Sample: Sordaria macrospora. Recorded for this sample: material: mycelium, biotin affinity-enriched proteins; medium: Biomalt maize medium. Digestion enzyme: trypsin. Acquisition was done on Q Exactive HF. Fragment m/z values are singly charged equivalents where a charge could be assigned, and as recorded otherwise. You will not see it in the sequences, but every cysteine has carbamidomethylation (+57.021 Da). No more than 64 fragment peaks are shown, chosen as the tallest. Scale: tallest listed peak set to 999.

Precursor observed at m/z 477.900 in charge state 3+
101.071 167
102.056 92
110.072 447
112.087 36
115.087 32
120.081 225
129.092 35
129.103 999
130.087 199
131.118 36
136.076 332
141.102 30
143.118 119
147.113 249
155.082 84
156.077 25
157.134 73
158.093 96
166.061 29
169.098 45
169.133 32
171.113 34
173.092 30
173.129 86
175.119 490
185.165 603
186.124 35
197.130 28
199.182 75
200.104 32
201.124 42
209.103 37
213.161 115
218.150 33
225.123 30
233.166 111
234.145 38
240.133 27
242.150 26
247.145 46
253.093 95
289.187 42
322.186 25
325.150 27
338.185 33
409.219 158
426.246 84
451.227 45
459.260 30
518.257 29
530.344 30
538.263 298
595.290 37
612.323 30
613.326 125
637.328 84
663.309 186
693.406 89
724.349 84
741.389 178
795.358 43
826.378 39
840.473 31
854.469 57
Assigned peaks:
* 101.071 = imm Q
* 102.056 = imm E
* 110.072 = imm H
* 112.087 = imm R-NH3
* 136.076 = imm Y
* 158.093 = y1-NH3
* 175.119 = y1
* 225.123 = b2-NH3
* 242.150 = b2
* 338.185 = y2
* 409.219 = y3
* 538.263 = y4
* 595.290 = b5
* 637.328 = y5
* 795.358 = b7
Suggested sequence: LQHTDEAVEAYR
Posterior probability: 0.99
Competing matches: none
PTMs: none | Molecular formula: C61H94N18O22 | Matched intensity: 33% | Backbone bonds with an ion: 7 of 11 | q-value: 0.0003 | Organism: Sordaria macrospora | Neutral mass: 1430.678 Da | Residues whose order the peaks leave open: L1-Q2, H3-D5, E6-A7